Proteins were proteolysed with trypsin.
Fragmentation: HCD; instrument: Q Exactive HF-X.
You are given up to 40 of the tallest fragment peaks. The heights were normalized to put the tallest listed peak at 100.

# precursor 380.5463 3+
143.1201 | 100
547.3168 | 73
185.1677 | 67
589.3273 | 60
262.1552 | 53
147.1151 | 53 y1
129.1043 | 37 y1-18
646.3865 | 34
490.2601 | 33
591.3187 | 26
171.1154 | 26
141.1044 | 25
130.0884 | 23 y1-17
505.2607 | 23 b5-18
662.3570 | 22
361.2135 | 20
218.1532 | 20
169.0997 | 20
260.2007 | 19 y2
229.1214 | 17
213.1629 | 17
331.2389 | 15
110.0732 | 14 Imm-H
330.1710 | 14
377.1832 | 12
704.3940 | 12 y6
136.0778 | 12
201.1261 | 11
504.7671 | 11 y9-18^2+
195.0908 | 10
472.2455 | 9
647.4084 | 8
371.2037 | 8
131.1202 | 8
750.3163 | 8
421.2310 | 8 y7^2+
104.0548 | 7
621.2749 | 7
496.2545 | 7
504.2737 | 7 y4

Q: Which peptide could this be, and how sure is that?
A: LQGHSLDELK
Match probability: 0.99
Other candidates: n/a

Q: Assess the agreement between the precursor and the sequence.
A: The theoretical m/z is 380.5400, which gives an error of +16.5 ppm.